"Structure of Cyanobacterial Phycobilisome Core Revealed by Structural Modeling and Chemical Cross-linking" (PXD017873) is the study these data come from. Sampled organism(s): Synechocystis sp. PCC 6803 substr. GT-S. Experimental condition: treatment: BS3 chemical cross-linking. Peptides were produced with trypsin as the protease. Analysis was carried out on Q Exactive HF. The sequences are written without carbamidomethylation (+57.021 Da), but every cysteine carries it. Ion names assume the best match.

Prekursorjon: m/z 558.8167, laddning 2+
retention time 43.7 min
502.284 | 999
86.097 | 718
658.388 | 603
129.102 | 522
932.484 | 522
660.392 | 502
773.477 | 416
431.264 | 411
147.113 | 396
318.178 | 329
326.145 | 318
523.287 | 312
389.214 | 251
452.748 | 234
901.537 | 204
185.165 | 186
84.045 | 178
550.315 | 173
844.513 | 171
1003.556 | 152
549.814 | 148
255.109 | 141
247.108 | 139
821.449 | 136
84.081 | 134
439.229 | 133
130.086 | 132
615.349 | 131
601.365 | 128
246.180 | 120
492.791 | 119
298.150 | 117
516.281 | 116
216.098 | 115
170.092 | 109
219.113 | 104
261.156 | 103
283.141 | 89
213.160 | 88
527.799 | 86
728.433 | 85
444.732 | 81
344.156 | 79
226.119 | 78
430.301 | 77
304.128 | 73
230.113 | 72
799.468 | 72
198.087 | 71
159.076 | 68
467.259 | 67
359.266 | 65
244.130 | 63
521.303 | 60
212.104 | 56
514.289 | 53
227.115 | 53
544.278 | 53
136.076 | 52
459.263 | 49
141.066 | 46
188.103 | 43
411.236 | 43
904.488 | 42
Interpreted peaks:
147.113 → y1
246.180 → y2
359.266 → y3
430.301 → y4
660.392 → y6
773.477 → y7
844.513 → y8
901.537 → y9
216.098 → b3
344.156 → b5
129.102 → y1-H2O
130.086 → y1-NH3
492.791 → y10-H2O^2
521.303 → y11-H2O^2
198.087 → b3-H2O
255.109 → b4-H2O
326.145 → b5-H2O
439.229 → b6-H2O
188.103 → a3
549.814 → p-H2O^2
212.104 → int. TGA-H2O
230.113 → int. TGA
84.045 → immonium E-H2O
84.081 → immonium K-NH3
86.097 → immonium L/I
550.315 → p-H2O^2+i
Candidate: GGTGALTEALVK (0.99)
Modified residues: none
Elemental formula: C48H85N13O17
Monoisotopic mass: 1115.6186 Da
Share of listed intensity explained: 45%
Backbone bonds with an ion: 8 of 11
Protein: Pyridine nucleotide-disulfide oxidoreductase domain-containing protein 2 (crtO, Q55808)
Location: 240-251
Taxon: Synechocystis sp.
Stretches of unproven order: G1-T3, T7-E8